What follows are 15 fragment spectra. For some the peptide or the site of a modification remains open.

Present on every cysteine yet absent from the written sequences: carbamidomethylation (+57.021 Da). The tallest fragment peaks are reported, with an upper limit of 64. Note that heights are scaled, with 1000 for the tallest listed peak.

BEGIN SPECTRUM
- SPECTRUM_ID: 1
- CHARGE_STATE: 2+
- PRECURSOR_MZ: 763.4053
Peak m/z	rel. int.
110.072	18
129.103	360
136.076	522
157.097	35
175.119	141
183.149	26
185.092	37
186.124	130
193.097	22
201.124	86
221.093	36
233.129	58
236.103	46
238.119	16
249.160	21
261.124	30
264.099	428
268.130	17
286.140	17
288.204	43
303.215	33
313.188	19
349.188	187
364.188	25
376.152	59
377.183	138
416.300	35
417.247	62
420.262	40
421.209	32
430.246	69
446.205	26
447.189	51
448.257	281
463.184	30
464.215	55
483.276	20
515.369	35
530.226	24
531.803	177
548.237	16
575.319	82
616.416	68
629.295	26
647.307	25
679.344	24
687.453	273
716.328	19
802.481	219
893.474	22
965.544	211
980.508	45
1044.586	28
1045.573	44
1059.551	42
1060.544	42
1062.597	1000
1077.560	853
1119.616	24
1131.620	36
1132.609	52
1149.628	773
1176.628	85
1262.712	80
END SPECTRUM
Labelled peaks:
- 175.119: y1+
- 303.215: y2+
- 416.300: y3+
- 515.369: y4+
- 616.416: y5+
- 687.453: y6+
- 802.481: y7+
- 965.544: y8+
- 483.276: y8++
- 1062.597: y9+
- 531.803: y9++
- 1149.628: y10+
- 575.319: y10++
- 1262.712: y11+
- 1044.586: y9-H2O+
- 1045.573: y9-NH3+
- 1131.620: y10-H2O+
- 1132.609: y10-NH3+
- 157.097: int SP-CO
- 185.092: int SP
- 201.124: int IS
- 233.129: int PY-CO
- 261.124: int PY
- 364.188: int YIS
- 376.152: int PYD
- 447.189: int PYDA
- 463.184: int SPYD
- 548.237: int PYDAT
- 647.307: int PYDATV
- 136.076: Imm-Y
First choice: [Acetyl]-GYISPYDATVIKR selected as M+1 (0.99)
Molecular formula: C70H109N17O21
Calculated mass: 1523.7984 Da
Bonds covered: 11 of 12

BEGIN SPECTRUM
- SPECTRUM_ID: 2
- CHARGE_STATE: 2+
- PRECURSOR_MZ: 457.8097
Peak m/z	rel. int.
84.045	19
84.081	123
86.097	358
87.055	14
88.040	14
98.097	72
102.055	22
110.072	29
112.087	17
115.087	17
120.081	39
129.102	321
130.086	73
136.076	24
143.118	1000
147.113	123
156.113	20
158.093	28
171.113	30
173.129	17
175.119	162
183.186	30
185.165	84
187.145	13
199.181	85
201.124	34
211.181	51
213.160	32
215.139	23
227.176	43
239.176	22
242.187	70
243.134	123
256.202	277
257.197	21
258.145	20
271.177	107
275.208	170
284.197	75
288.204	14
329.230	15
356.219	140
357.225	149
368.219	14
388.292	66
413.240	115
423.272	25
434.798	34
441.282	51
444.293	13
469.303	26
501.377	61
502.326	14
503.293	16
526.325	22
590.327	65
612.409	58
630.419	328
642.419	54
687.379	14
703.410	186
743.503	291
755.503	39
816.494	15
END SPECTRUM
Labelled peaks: none made
First choice: no peptide assigned

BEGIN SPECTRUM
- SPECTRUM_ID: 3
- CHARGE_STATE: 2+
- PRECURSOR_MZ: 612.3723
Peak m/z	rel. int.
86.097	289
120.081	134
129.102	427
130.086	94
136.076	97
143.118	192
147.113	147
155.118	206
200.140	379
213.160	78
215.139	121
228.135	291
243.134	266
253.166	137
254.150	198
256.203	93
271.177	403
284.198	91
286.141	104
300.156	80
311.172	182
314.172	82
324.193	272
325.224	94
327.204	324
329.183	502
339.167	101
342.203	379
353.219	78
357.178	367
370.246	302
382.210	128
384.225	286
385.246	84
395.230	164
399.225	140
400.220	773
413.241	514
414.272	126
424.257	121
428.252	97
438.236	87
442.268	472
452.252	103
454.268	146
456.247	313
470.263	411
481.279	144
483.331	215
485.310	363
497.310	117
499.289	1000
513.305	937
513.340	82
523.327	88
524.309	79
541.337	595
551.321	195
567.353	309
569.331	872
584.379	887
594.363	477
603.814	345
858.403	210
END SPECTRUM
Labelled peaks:
- 147.113: y1+
- 284.198: b2+
- 385.246: b3+
- 442.268: b4+
- 541.337: b5+
- 129.102: y1-H2O+
- 130.086: y1-NH3+
- 424.257: b4-H2O+
- 523.327: b5-H2O+
- 524.309: b5-NH3+
- 143.118: a1+
- 256.203: a2+
- 414.272: a4+
- 513.340: a5+
- 86.097: Imm-L/I
- 120.081: Imm-F
- 136.076: Imm-Y
First choice: [Acetyl]-KLTGVYIIFK (0.90); or K[Acetyl]LTGVYIIFK (0.05)
Localization is not certain.
Molecular formula: C61H98N12O14
Calculated mass: 1222.7325 Da
Mass error: -2.0 ppm
Bonds covered: 5 of 9

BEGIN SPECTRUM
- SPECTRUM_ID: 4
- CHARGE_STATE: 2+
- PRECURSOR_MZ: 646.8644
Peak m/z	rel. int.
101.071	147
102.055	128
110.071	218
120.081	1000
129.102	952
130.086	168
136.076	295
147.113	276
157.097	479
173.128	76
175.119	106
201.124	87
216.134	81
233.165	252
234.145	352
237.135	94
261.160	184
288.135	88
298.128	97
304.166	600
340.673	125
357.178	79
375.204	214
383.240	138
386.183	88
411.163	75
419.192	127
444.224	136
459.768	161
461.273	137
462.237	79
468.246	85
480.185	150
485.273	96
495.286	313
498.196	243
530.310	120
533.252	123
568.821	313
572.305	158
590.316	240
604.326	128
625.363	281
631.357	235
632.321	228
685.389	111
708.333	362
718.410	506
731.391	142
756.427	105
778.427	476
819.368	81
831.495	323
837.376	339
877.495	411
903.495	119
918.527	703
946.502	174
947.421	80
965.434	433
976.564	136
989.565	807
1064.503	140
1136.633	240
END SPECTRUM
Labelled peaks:
- 147.113: y1+
- 234.145: y2+
- 461.273: y4+
- 590.316: y5+
- 718.410: y6+
- 831.495: y7+
- 918.527: y8+
- 459.768: y8++
- 989.565: y9+
- 495.286: y9++
- 1136.633: y10+
- 568.821: y10++
- 129.102: y1-H2O+
- 130.086: y1-NH3+
- 216.134: y2-H2O+
- 572.305: y5-H2O+
- 685.389: b6-NH3+
- 357.178: int ENI
- 485.273: int IKEN
- 102.055: Imm-E
- 120.081: Imm-F
First choice: [Acetyl]-LFASIKENISK selected as M+1 (0.90)
Molecular formula: C59H98N14O18
Calculated mass: 1290.7184 Da
Bonds covered: 9 of 10

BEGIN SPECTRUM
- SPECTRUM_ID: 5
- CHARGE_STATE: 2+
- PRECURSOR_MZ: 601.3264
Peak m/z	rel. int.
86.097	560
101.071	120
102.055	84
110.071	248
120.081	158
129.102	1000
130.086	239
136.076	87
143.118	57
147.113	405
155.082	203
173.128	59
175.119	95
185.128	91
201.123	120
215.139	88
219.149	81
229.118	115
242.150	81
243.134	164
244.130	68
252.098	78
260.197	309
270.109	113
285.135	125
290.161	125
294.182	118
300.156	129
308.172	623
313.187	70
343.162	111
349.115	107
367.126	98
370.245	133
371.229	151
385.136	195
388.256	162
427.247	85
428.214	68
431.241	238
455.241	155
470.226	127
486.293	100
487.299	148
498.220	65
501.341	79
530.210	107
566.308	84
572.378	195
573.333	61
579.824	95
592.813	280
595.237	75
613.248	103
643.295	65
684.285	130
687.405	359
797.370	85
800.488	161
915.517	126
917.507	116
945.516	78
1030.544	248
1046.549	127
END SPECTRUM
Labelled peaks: none made
First choice: not identified

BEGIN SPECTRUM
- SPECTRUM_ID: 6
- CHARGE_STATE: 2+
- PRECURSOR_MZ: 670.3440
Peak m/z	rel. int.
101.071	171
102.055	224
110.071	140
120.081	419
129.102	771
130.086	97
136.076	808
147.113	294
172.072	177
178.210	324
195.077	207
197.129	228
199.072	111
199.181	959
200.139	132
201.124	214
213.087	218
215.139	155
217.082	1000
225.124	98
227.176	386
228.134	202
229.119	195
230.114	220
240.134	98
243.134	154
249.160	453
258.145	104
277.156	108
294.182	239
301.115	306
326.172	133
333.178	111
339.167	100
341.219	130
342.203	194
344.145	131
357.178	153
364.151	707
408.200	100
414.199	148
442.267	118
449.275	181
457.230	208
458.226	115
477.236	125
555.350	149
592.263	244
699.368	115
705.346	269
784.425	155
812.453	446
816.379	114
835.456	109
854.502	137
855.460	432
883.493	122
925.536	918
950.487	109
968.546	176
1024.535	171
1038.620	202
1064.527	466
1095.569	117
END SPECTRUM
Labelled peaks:
- 147.113: y1+
- 294.182: y2+
- 699.368: y5+
- 812.453: y6+
- 925.536: y7+
- 129.102: y1-H2O+
- 130.086: y1-NH3+
- 277.156: y2-NH3+
- 342.203: int N[Deamidated]IL
- 102.055: Imm-E
- 120.081: Imm-F
- 136.076: Imm-Y
First choice: [Acetyl]-WAN[Deamidated]ILLEYFK (0.80); or [Acetyl]-WANILLEYFK selected as M+1 (0.05)
Deamidation and a 13C precursor both add about 1 Da.

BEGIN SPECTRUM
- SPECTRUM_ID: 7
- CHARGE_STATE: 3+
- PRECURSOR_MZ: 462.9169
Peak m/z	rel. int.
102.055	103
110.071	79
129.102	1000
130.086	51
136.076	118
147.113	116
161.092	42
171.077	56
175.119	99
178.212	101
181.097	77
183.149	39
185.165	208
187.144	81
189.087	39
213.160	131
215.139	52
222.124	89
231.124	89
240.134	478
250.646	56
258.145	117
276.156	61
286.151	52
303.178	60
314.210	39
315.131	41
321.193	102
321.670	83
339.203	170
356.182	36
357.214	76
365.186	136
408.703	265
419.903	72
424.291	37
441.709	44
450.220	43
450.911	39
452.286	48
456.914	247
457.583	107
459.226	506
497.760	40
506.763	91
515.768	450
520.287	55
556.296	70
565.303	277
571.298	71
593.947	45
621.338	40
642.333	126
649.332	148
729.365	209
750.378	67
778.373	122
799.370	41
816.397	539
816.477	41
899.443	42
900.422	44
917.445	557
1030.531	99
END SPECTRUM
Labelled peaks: none made
First choice: not identified

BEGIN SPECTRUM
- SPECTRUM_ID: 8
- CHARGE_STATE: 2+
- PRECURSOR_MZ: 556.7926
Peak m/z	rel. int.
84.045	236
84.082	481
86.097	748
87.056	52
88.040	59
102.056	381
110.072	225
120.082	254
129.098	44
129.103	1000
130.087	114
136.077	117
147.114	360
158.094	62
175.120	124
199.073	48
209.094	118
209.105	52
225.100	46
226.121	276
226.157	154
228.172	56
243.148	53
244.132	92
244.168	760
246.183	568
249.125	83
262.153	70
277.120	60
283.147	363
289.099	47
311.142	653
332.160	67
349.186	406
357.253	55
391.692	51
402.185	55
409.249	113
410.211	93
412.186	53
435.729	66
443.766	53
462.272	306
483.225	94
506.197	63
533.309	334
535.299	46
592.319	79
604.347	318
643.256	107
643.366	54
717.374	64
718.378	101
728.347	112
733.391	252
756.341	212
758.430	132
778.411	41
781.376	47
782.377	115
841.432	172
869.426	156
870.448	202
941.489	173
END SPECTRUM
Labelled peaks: none made
First choice: no confident match

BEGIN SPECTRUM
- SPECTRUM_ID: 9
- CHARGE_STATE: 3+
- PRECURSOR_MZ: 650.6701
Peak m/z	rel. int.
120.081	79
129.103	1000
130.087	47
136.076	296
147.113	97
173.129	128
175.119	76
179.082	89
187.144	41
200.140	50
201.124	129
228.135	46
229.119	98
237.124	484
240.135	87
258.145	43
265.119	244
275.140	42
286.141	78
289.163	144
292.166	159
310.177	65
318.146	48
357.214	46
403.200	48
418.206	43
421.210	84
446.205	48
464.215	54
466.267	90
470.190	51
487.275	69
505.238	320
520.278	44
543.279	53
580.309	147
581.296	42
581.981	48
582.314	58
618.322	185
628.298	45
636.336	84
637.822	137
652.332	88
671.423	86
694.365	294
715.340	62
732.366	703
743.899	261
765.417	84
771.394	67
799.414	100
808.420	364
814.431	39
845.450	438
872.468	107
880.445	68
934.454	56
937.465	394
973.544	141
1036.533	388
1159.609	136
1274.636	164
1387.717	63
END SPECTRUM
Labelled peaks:
- 175.119: y1+
- 289.163: y2+
- 418.206: y3+
- 505.238: y4+
- 618.322: y5+
- 732.366: y6+
- 845.450: y7+
- 973.544: y8+
- 487.275: y8++
- 1159.609: y10+
- 580.309: y10++
- 1274.636: y11+
- 637.822: y11++
- 1387.717: y12+
- 694.365: y12++
- 743.899: y13++
- 808.420: y14++
- 872.468: y15++
- 581.981: y15+++
- 715.340: y6-NH3+
- 543.279: y9-NH3++
- 799.414: y14-H2O++
- 173.129: int IS-CO
- 200.140: int IN-CO
- 201.124: int IS
- 228.135: int IN
- 229.119: int EV
- 240.135: int KE-H2O
- 258.145: int KE
- 286.141: int LDG
- 357.214: int KEV
- 136.076: Imm-Y
- 582.314: y15+++ isotope
First choice: [Acetyl]-YKEVLDGEKINISENR selected as M+1 (0.99)
Molecular formula: C84H137N23O30
Calculated mass: 1947.9902 Da
Bonds covered: 14 of 15

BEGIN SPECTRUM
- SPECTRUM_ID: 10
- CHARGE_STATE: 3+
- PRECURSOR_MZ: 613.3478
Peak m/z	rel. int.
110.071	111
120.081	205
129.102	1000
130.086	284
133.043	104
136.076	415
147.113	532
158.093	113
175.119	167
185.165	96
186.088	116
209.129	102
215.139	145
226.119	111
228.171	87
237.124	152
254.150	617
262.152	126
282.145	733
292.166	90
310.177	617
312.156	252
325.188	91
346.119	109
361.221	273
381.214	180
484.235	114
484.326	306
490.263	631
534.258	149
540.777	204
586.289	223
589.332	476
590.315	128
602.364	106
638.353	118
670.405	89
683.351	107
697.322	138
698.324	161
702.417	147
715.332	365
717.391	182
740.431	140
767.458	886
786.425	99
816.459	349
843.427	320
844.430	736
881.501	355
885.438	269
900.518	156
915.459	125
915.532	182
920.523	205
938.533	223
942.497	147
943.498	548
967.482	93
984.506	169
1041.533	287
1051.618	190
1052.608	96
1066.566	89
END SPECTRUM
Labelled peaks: none made
First choice: none found

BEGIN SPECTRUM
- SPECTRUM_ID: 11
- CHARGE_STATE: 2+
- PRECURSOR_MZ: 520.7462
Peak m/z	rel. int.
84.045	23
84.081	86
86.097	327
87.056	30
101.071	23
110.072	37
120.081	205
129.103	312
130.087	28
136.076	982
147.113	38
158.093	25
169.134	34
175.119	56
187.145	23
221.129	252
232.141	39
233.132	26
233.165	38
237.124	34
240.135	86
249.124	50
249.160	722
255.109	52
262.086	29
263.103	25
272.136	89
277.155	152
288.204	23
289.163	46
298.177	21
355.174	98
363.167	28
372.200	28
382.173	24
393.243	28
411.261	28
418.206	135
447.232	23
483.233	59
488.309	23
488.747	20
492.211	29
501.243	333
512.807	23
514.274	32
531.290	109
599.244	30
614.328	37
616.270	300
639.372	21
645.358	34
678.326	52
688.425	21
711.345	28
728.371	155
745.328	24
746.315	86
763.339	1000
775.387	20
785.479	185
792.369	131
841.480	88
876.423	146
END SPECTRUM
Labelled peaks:
- 175.119: y1+
- 232.141: y2+
- 418.206: y4+
- 531.290: y5+
- 678.326: y6+
- 792.369: y7+
- 249.124: b2+
- 363.167: b3+
- 158.093: y1-NH3+
- 614.328: y6-CH4SO+
- 728.371: y7-CH4SO+
- 221.129: a2+
- 488.747: parent-CH4SO++
- 84.045: Imm-E-H2O
- 86.097: Imm-L/I
- 87.056: Imm-N
- 120.081: Imm-F
First choice: TFNM[Oxidation]LGEGR (0.98)
Molecular formula: C43H69N13O15S
Calculated mass: 1039.4757 Da
Mass error: +2.1 ppm
Bonds covered: 6 of 8

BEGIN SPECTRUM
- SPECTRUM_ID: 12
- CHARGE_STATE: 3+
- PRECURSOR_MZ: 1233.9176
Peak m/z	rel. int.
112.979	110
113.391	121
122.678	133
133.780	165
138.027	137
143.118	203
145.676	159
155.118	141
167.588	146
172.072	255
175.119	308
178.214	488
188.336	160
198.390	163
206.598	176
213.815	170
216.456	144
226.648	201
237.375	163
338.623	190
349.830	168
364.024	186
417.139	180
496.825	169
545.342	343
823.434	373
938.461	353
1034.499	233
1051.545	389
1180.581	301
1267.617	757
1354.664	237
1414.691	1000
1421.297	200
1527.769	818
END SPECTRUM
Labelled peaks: none made
First choice: no confident match

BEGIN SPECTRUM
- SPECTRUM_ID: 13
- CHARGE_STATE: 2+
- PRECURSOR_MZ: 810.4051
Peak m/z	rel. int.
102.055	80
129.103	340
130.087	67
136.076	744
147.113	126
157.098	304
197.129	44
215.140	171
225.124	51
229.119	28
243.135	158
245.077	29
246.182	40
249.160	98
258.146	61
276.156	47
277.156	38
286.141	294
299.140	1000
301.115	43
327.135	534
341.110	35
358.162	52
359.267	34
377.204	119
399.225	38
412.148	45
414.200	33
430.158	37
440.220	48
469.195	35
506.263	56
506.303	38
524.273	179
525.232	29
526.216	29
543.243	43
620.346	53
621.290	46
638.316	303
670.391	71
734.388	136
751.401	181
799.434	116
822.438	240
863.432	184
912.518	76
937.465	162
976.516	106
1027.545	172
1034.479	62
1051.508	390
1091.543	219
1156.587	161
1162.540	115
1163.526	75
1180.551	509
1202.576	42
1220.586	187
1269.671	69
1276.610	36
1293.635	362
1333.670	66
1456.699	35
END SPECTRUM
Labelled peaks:
- 147.113: y1+
- 246.182: y2+
- 359.267: y3+
- 506.303: y4+
- 620.346: y5+
- 734.388: y6+
- 863.432: y7+
- 976.516: y8+
- 1091.543: y9+
- 1220.586: y10+
- 1333.670: y11+
- 157.098: b2+
- 286.141: b3+
- 399.225: b4+
- 130.087: y1-NH3+
- 670.391: y6-CH4SO+
- 799.434: y7-CH4SO+
- 912.518: y8-CH4SO+
- 1027.545: y9-CH4SO+
- 1156.587: y10-CH4SO+
- 1202.576: y10-H2O+
- 1269.671: y11-CH4SO+
- 129.103: a2+
- 258.146: a3+
- 358.162: int LED
- 102.055: Imm-E
First choice: GVELEDLENNM[Oxidation]LVK selected as M+1 (0.99)
Molecular formula: C68H115N17O26S
Calculated mass: 1617.7920 Da
Bonds covered: 12 of 13

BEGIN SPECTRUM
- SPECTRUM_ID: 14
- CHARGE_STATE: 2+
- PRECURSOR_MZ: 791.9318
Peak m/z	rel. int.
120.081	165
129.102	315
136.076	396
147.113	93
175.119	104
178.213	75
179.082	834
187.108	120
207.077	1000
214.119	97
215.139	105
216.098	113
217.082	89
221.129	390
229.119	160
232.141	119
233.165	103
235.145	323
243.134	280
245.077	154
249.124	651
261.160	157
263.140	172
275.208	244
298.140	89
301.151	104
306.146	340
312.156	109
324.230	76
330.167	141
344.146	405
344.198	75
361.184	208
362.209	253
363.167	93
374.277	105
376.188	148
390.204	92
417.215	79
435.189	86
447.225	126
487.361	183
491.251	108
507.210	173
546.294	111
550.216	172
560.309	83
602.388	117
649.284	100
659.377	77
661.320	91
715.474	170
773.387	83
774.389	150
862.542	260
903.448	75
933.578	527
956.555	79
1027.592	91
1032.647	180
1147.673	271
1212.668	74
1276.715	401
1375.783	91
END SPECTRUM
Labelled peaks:
- 147.113: y1+
- 275.208: y2+
- 374.277: y3+
- 487.361: y4+
- 602.388: y5+
- 715.474: y6+
- 862.542: y7+
- 933.578: y8+
- 1032.647: y9+
- 1147.673: y10+
- 1276.715: y11+
- 1375.783: y12+
- 129.102: y1-H2O+
- 344.146: int VED
- 376.188: int FLD
- 447.225: int AFLD
- 120.081: Imm-F
- 136.076: Imm-Y
First choice: [Acetyl]-YVEDVAFLDLVKK selected as M+2 (0.90)
Molecular formula: C75H117N15O22
Calculated mass: 1579.8498 Da
Bonds covered: 12 of 12

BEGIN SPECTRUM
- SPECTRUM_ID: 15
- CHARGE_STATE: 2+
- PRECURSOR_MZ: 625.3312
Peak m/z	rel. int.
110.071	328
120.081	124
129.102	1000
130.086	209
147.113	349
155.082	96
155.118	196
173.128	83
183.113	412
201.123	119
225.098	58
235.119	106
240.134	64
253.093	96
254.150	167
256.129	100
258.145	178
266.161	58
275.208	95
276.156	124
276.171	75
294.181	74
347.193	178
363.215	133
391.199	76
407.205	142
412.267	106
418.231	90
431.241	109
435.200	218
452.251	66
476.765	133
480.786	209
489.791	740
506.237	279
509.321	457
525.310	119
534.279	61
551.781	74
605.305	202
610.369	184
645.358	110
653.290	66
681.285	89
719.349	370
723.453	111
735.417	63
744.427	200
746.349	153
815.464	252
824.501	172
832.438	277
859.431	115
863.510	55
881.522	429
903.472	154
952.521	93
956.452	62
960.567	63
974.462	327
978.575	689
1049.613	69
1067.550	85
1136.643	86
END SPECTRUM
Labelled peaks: none made
First choice: unassigned

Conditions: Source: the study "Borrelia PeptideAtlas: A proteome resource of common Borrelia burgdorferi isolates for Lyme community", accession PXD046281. Sample species: Borreliella burgdorferi. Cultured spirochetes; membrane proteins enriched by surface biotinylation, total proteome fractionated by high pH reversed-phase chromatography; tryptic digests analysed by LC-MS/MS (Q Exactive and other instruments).